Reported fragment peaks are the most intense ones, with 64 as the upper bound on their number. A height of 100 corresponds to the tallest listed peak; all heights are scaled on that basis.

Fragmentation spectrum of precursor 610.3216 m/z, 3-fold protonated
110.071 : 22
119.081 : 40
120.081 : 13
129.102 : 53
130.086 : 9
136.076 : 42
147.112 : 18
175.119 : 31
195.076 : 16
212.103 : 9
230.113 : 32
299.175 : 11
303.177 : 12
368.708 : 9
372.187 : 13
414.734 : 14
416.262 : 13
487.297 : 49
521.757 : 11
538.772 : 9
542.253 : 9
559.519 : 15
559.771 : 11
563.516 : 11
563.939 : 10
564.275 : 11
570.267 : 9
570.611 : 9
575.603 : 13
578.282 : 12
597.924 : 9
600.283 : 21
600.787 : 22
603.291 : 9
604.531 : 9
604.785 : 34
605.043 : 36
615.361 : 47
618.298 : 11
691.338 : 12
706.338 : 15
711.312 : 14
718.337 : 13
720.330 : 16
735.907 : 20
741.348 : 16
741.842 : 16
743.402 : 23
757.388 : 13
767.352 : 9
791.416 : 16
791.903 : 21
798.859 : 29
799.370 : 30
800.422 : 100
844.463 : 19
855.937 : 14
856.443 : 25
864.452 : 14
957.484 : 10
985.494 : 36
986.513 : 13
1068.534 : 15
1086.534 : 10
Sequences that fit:
1. TQELRDLETQQALQR: almost certain, 99%
Modified residues: none
Chemical formula: C75H129N25O28
Explained intensity: 40%
Order taken from the database: L4-D6
Peak identities: {"175.12": "y1", "212.10": "b2-H2O", "230.11": "b2", "303.18": "y2", "372.19": "b6(2+)", "416.26": "y3", "487.30": "y4", "615.36": "y5", "735.91": "y12(2+)", "791.42": "y13-H2O(2+)", "791.90": "y13-NH3(2+)", "800.42": "y13(2+)", "844.46": "y7", "855.94": "y14-NH3(2+)", "856.44": "b7", "864.45": "y14(2+)", "985.49": "b8", "1068.53": "b9-H2O", "1086.53": "b9"}

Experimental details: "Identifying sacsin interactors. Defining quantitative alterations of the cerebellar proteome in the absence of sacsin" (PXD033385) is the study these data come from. The study's record names Homo sapiens and Mus musculus. Experimental condition: strain: C57BL/6; material: cerebellum; genotype: Sacs knockout; extract: whole tissue lysate (8 M urea); method: Orbitrap Exploris 480. For digestion, trypsin was used. MS2 fragmentation method: HCD.